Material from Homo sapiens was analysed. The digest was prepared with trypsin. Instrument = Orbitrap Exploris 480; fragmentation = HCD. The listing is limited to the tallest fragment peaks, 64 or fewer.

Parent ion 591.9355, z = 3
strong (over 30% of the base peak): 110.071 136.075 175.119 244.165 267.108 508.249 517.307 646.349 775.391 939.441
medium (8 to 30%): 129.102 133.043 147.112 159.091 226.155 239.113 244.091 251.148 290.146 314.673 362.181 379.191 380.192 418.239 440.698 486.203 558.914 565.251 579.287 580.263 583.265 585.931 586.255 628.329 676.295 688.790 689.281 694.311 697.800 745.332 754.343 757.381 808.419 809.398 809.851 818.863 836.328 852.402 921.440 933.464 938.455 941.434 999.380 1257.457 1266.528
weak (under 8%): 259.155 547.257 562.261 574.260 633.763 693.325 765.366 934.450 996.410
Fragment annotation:
Imm-H: 110.071
y6: 775.391
b2: 267.108
y5: 646.349
Imm-Y: 136.075
y4: 517.307
y1: 175.119
b4: 508.249
y6-H2O: 757.381
y3: 418.239
y12++: 754.343
Imm-C(cam): 133.043
y2: 290.146
b5: 579.287
b3: 380.192
b3-H2O: 362.181
precursor-H2O+++: 585.931
y11-NH3++: 689.281
a2: 239.113
y10: 1266.528
y13++: 818.863
y11++: 697.800
y12-H2O++: 745.332
precursor-NH3+++: 586.255
y5-H2O++: 314.673
y13-H2O++: 809.851
y7: 938.455
b7: 836.328
b6: 676.295
y6-H2O++: 379.191
y11-H2O++: 688.790
y4++: 259.155
b5-NH3: 562.261
Putative IDs:
1) HELQAN(-nh3)C(cam)YEEVKDR (leaning)
Observed mass: 1772.785 Da